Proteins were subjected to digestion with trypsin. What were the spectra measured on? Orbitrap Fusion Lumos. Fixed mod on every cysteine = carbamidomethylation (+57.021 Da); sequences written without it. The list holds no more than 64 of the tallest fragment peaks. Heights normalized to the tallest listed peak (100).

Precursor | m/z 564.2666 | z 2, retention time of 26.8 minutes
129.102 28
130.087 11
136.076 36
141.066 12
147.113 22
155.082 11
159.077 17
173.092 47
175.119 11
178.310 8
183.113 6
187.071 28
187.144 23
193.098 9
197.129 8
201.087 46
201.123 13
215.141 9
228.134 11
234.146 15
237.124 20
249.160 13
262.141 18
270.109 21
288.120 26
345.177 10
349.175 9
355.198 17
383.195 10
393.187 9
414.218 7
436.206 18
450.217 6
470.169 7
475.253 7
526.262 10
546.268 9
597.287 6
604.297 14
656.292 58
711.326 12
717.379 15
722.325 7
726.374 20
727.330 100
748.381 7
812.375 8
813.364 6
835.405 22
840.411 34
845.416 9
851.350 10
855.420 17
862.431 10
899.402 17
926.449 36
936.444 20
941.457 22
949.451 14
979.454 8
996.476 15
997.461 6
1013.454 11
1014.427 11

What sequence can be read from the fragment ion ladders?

Precursor record: m/z 564.2666 | charge 2+ | neutral mass 1126.519 Da.

The y ladder begins at 19.018 (water plus a proton) and is read from the C-terminus:
y1 147.113: +128.095 = K
y2 262.141: +115.028 = D
y3 349.175: +87.034 = S
y4 436.206: +87.031 = S
y6 656.292: +220.086 = possibly G + Y (order not shown)
y7 727.330: +71.038 = A
y8 840.411: +113.081 = L/I
y9 941.457: +101.046 = T
Last y -> MH+ (whole peptide): 186.07 = possibly W, or A + D, or E + G (order not shown)

b-ion ladder, read starting at the N-terminus, from a single proton (1.007):
b ion 187.071: +186.064 = possibly W, or A + D, or E + G (order not shown)
b ion 288.120: +101.049 = T

These singly charged ions give only part of the sequence: <gap 186.064>TLA<gap 220.086>SSDK. Mass does not tell L from I, so L stands for either.

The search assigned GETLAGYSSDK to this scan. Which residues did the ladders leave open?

The gap of 186.064 is GE, calculated 186.064.
The gap of 220.086 is GY, calculated 220.085.
Total: 1126.514 Da calculated, 1126.519 Da from the precursor.

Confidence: firm, 99%
Fragment assignments:
- 129.102: y1-H2O
- 130.087: y1-NH3
- 136.076: imm Y
- 147.113: y1
- 159.077: a2
- 187.071: b2
- 262.141: y2
- 270.109: b3-H2O
- 288.120: b3
- 349.175: y3
- 383.195: b4-H2O
- 436.206: y4
- 656.292: y6
- 727.330: y7
- 840.411: y8
- 941.457: y9